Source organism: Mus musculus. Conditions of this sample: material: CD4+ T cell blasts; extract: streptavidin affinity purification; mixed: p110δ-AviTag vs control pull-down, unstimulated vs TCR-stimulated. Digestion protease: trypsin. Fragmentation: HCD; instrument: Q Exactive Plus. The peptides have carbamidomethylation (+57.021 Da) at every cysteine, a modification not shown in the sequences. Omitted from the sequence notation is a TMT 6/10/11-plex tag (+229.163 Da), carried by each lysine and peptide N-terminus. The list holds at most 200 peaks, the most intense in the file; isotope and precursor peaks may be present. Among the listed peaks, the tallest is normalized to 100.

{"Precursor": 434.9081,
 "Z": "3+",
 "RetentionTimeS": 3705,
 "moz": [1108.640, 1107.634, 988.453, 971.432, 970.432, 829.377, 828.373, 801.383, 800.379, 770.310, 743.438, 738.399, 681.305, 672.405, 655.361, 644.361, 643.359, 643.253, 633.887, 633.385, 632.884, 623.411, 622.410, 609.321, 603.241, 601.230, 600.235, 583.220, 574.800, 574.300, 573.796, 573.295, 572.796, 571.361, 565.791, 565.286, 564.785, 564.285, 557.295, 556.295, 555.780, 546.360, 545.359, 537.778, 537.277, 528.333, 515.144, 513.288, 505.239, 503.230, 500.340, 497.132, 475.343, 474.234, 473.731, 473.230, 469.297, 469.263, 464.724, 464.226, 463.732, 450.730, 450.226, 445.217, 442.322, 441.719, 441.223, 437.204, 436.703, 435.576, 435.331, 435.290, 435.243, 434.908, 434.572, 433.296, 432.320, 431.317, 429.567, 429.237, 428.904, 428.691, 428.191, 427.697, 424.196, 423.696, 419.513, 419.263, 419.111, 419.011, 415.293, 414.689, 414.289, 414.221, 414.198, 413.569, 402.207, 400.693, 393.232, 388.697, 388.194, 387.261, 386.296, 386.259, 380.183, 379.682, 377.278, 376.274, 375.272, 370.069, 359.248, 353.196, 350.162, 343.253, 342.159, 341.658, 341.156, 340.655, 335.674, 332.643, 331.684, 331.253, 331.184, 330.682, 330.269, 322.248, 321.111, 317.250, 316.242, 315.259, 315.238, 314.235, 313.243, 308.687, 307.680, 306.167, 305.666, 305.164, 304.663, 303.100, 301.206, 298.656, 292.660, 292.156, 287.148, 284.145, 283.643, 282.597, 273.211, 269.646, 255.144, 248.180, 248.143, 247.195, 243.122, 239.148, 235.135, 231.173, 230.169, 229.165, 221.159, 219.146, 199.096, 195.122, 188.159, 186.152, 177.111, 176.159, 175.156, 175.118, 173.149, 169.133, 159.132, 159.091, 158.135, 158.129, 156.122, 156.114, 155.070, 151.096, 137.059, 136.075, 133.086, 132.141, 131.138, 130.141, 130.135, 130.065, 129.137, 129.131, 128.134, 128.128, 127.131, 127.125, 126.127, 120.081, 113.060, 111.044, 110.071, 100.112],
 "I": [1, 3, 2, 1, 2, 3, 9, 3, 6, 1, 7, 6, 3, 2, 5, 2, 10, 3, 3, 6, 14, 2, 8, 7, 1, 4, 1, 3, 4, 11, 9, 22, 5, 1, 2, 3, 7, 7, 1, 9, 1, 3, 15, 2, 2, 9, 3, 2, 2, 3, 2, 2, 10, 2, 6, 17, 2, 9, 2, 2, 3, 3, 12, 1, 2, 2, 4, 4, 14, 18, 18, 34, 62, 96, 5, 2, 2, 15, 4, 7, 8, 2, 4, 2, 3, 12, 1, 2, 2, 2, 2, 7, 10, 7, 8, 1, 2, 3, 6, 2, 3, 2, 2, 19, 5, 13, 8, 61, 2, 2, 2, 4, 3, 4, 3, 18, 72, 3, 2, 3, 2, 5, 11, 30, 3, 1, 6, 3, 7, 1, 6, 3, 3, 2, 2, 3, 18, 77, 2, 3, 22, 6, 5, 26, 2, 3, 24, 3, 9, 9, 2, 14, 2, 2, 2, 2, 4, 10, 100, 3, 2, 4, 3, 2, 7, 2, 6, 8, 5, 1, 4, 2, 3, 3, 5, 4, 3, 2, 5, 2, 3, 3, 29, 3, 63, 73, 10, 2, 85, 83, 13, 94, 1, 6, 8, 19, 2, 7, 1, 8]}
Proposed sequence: ALNDFVK, carrying a calcium ion in place of two protons (+37.947 Da) at an undetermined site
ID confidence: 90%
Marked peaks: 120.081 = imm. F, 126.127 = tag reporter, 127.125 = tag reporter, 127.131 = tag reporter, 128.128 = tag reporter, 128.134 = tag reporter, 129.131 = tag reporter, 129.137 = tag reporter, 130.135 = tag reporter, 130.141 = tag reporter, 131.138 = tag reporter, 132.141 = tag reporter 13C, 230.169 = cleaved tag, 231.173 = cleaved tag 13C, 273.211 = a1, 301.206 = b1, 359.248 = y1-NH3, 376.274 = y1, 377.278 = y1 13C, 379.682 = y4-NH3²⁺, 380.183 = y4-NH3²⁺ 13C, 386.296 = a2, 388.194 = y4²⁺, 388.697 = y4²⁺ 13C, 414.289 = b2, 415.293 = b2 13C, 428.904 = parent-H2O³⁺, 429.237 = parent-H2O³⁺ 13C, 429.567 = parent-H2O³⁺ 13C2, 434.908 = parent³⁺, 435.243 = parent³⁺ 13C, 435.576 = parent³⁺ 13C2, 436.703 = y5-NH3²⁺, 437.204 = y5-NH3²⁺ 13C, 445.217 = y5²⁺, 475.343 = y2, 500.340 = a3, 528.333 = b3, 622.410 = y3, 623.411 = y3 13C, 681.305 = b4, 800.379 = a5, 801.383 = a5 13C, 828.373 = b5, 829.377 = b5 13C